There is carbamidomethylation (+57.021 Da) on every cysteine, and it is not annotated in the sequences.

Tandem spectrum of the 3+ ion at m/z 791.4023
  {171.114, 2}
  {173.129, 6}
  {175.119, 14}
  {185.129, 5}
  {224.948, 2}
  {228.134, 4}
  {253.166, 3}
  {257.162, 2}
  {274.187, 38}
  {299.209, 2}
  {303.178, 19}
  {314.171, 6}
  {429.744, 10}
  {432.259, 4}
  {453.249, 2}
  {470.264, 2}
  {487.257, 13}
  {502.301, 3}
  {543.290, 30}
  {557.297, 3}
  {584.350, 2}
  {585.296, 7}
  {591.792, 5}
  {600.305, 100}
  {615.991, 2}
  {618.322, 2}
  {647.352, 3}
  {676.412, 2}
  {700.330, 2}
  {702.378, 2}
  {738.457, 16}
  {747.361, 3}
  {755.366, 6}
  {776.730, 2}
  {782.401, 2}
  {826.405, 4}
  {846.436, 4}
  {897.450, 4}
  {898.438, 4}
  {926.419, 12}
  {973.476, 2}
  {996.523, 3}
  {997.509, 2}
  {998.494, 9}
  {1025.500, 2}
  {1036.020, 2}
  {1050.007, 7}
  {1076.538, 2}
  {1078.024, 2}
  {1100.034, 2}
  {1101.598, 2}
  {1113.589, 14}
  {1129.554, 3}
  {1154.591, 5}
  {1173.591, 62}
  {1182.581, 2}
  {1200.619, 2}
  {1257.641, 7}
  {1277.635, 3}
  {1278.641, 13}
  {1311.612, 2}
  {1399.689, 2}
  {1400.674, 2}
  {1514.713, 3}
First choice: TVGPGDRVLYDPEDRAEVEVR (highly likely, 90%)
Mods: none
Chemical formula: C101H162N30O36
Calculated monoisotopic mass: 2371.1768 Da
Bonds covered: 7 of 20
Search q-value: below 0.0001
Residues whose order the peaks leave open: T1-D11, P12-E13, A16-E17, V18-E19
Assignments: 175.119 is y1, 274.187 is y2, 502.301 is y4, 702.378 is y6, 429.744 is y7++, 487.257 is y8++, 600.305 is y10++, 1173.591 is b11, 1399.689 is b13, 1514.713 is b14, 1050.007 is b19++, 257.162 is y2-NH3, 1182.581 is y10-NH3, 591.792 is y10-NH3++, 1078.024 is y19-NH3++, 173.129 is a2

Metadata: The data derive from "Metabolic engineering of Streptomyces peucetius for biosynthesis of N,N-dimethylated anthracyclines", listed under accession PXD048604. The sample under study is from Streptomyces peucetius subsp. caesius. Protein cleavage by trypsin. Tandem mass spectra were obtained on Q Exactive HF by means of HCD fragmentation.